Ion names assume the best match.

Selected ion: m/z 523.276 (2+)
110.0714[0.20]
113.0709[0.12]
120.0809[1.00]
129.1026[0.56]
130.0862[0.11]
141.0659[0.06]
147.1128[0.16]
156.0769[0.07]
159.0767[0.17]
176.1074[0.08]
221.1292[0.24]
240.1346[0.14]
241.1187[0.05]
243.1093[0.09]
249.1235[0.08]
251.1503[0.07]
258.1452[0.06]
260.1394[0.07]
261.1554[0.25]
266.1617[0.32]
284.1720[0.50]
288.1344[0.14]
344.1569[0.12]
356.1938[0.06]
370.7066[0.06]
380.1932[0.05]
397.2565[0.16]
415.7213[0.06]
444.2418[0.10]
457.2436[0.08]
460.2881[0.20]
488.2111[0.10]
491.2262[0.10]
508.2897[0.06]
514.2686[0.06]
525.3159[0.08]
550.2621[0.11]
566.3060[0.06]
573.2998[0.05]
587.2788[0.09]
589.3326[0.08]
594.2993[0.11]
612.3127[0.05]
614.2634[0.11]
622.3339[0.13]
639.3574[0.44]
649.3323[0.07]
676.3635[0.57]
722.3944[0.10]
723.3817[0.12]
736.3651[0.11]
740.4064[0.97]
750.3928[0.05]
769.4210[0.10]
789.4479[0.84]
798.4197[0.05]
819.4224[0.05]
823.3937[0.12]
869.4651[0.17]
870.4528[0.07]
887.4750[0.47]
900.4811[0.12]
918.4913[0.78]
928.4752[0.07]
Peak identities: 110.07 = immonium H; 120.08 = immonium F; 129.10 = y1-H2O; 130.09 = y1-NH3; 141.07 = b2-H2O; 147.11 = y1; 159.08 = b2; 221.13 = int. TF-CO; 243.11 = int. NQ; 249.12 = int. TF; 251.15 = int. IH; 266.16 = y2-H2O; 284.17 = y2; 288.13 = b3-H2O; 344.16 = int. TNQ; 356.19 = int. NQI; 370.71 = y6²⁺; 397.26 = y3; 444.24 = y7²⁺; 457.24 = int. TNQI; 491.23 = int. FTNQ; 508.29 = y4-NH3; 514.27 = p-H2O²⁺; 525.32 = y4; 622.33 = y5-NH3; 639.36 = y5; 722.39 = y6-H2O; 723.38 = y6-NH3; 740.41 = y6; 869.47 = y7-H2O; 870.45 = y7-NH3; 887.48 = y7
Top candidate: GTFTNQIHK 0.99
Modified residues: none
Chemical formula: C46H72N14O14
Matched intensity: 59%
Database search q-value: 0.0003
Looks chimeric with: KEISESRVV, 2+, precursor 523.80. Ions: 258.15 = b2; 460.29 = y4; 589.33 = y5; 676.36 = y6; 789.45 = y7; 918.49 = y8

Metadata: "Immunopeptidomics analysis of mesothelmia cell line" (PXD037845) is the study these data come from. The specimen is from Homo sapiens. The peptides went into the measurement without being digested by a protease. The experiment used Orbitrap Fusion as its mass spectrometer.